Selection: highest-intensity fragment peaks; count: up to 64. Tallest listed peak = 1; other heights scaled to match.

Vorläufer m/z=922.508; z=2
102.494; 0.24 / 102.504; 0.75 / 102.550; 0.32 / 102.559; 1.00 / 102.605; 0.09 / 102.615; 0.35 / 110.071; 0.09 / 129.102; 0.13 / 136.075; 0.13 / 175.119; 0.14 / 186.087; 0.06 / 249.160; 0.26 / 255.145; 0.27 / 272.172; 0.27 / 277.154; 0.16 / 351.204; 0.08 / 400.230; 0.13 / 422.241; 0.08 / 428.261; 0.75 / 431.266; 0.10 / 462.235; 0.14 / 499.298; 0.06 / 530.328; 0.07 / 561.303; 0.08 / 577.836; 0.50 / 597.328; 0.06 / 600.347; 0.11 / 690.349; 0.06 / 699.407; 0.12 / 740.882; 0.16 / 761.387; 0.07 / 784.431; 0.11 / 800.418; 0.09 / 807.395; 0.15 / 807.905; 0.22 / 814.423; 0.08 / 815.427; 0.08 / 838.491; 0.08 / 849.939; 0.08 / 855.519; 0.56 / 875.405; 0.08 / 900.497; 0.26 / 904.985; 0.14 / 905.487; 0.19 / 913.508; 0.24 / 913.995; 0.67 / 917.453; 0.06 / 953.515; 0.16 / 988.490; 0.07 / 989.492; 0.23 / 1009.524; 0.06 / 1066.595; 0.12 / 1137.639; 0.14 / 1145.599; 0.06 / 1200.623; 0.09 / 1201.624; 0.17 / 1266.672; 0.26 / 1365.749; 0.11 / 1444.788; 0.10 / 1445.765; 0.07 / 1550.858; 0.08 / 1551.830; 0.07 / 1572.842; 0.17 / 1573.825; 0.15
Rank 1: YIGQVEAIDRVTVQPR, probability 0.99
Chemical formula: C81H134N24O25
Matched intensity: 45%
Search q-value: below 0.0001
Protein match: Efflux transporter, RND family, MFP subunit (Amuc_2029, B2UP68)
Position in protein: 60-75
Taxon: Akkermansia muciniphila
Precursor neutral mass: 1843.001 Da
Residues whose order the peaks leave open: Y1-I2, G3-Q4, I8-D9
Annotated peaks:
mz,ion
914.00,precursor-NH3²⁺
855.52,y7
577.84,y10²⁺
255.15,y2-NH3
272.17,y2
1266.67,y11-NH3
249.16,a2
913.51,precursor-H2O²⁺
989.49,b9
1572.84,b14
277.15,b2
953.52,y8-NH3
175.12,y1
462.24,b4
1137.64,y10-NH3
136.08,imm Y
400.23,y3
1066.60,y9-NH3
600.35,y5
1365.75,y12-NH3
784.43,y14²⁺
1444.79,b13
561.30,b5
838.49,y7-NH3
761.39,b7
690.35,b6
186.09,internal-GQ
499.30,y4
1145.60,b10

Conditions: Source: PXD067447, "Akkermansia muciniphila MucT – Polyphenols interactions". Organism: Akkermansia muciniphila ATCC BAA-835. Conditions of this sample: strain: MucT (ATCC BAA-835); material: cells; medium: basal medium; treatment: vehicle control; time: 21 h. Protein cleavage by trypsin. Mass spectrometer: Orbitrap Exploris 480. Fragmentation method: HCD.